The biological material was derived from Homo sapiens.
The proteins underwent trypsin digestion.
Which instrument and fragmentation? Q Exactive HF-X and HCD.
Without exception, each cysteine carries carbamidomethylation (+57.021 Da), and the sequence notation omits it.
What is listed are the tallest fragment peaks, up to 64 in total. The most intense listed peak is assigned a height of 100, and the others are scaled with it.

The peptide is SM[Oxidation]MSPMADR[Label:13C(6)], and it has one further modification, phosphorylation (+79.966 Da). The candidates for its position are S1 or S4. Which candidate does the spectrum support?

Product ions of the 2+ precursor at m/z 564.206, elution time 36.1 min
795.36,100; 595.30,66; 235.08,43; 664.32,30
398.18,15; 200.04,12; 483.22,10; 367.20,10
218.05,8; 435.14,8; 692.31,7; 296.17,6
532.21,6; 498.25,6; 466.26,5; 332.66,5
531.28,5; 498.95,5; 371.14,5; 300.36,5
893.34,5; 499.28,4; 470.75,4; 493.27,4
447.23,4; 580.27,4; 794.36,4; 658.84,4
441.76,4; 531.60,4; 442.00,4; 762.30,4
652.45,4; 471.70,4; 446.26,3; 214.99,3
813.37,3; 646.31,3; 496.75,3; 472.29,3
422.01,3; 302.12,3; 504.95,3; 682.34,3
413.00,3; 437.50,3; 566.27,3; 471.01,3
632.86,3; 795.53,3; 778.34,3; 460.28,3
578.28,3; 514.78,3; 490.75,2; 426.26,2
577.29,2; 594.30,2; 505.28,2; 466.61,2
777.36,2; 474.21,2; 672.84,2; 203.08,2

The site is S4: SM[Oxidation]MS[Phospho]PMADR[Label:13C(6)]. A modification at S4 accounts for b2 at 235.08, y6 at 762.30 and y7 at 893.34, whereas one at S1 does not.

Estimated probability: 99%
Peak labels:
ion	m/z
y7-H3PO4	795.36
y5	595.30
b2	235.08
y6-H3PO4	664.32
y7-H3PO4++	398.18
y3	367.20
b4-H3PO4	435.14
y2	296.17
precursor-CH4SO++	532.21
y4	498.25
y6-H3PO4++	332.66
y7	893.34
y6	762.30
y8-H3PO4++	471.70
b3-CH4SO	302.12
y5-NH3	578.28
y5-H2O	577.29
int. MA	203.08